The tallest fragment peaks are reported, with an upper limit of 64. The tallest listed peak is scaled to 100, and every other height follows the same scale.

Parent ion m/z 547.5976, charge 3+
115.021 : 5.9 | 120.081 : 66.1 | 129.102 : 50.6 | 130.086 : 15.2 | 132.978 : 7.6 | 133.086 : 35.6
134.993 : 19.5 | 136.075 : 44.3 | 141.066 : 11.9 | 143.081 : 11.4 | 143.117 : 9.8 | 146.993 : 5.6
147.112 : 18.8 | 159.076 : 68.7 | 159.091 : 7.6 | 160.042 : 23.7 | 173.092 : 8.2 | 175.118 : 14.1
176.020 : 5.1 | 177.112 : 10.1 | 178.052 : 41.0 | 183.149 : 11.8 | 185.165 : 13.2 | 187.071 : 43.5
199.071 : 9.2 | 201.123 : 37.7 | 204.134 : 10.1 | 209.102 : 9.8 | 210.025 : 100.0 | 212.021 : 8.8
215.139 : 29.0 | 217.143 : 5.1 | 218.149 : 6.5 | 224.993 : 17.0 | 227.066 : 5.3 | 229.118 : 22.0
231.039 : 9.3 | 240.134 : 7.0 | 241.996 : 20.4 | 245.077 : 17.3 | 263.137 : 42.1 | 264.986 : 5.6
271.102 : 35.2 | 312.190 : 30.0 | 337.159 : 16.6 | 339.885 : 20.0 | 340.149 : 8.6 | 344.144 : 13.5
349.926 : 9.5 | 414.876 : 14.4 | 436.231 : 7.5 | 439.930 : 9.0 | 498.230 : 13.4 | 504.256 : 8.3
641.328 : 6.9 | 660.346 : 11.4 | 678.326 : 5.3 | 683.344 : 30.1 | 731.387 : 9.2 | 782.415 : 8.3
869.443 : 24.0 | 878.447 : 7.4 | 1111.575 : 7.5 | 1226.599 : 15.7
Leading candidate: DAVEDLESVGKGAVHD - 99%
Precursor mass error: +1.2 ppm
Share of listed intensity explained: 22%
Backbone bonds with an ion: 9 of 15
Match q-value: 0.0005
Protein's organism: Homo sapiens
Neutral mass: 1639.771 Da
Termini: one end was not made by the enzyme
Stretches of unproven order: D1-A2, L6-E7, G10-K11, G12-V14, H15-D16
Fragment ions:
115.021 : 5.9 "unknown" | 120.081 : 66.1 "unknown" | 129.102 : 50.6 "unknown" | 130.086 : 15.2 "unknown" | 132.978 : 7.6 "unknown" | 133.086 : 35.6 "unknown"
134.993 : 19.5 "unknown" | 136.075 : 44.3 "unknown" | 141.066 : 11.9 "unknown" | 143.081 : 11.4 "unknown" | 143.117 : 9.8 "unknown" | 146.993 : 5.6 "unknown"
147.112 : 18.8 "unknown" | 159.076 : 68.7 "a2" | 159.091 : 7.6 "unknown" | 160.042 : 23.7 "unknown" | 173.092 : 8.2 "unknown" | 175.118 : 14.1 "unknown"
176.020 : 5.1 "unknown" | 177.112 : 10.1 "unknown" | 178.052 : 41.0 "unknown" | 183.149 : 11.8 "unknown" | 185.165 : 13.2 "unknown" | 187.071 : 43.5 "b2"
199.071 : 9.2 "unknown" | 201.123 : 37.7 "unknown" | 204.134 : 10.1 "unknown" | 209.102 : 9.8 "unknown" | 210.025 : 100.0 "unknown" | 212.021 : 8.8 "unknown"
215.139 : 29.0 "unknown" | 217.143 : 5.1 "unknown" | 218.149 : 6.5 "unknown" | 224.993 : 17.0 "unknown" | 227.066 : 5.3 "unknown" | 229.118 : 22.0 "unknown"
231.039 : 9.3 "unknown" | 240.134 : 7.0 "unknown" | 241.996 : 20.4 "unknown" | 245.077 : 17.3 "unknown" | 263.137 : 42.1 "unknown" | 264.986 : 5.6 "unknown"
271.102 : 35.2 "y2" | 312.190 : 30.0 "unknown" | 337.159 : 16.6 "unknown" | 339.885 : 20.0 "unknown" | 340.149 : 8.6 "unknown" | 344.144 : 13.5 "int(VED)"
349.926 : 9.5 "unknown" | 414.876 : 14.4 "unknown" | 436.231 : 7.5 "unknown" | 439.930 : 9.0 "unknown" | 498.230 : 13.4 "y5" | 504.256 : 8.3 "unknown"
641.328 : 6.9 "unknown" | 660.346 : 11.4 "unknown" | 678.326 : 5.3 "y13^2" | 683.344 : 30.1 "y7" | 731.387 : 9.2 "unknown" | 782.415 : 8.3 "y8"
869.443 : 24.0 "y9" | 878.447 : 7.4 "unknown" | 1111.575 : 7.5 "y11" | 1226.599 : 15.7 "y12"

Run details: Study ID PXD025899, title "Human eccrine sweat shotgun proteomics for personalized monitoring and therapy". Sample source (organism): Homo sapiens. Recorded for this sample: material: eccrine sweat; clinical group: healthy. Cleavage enzyme: trypsin. Acquisition was done on Q Exactive Plus. The software merged each recognised isotope cluster into one peak at charge 1.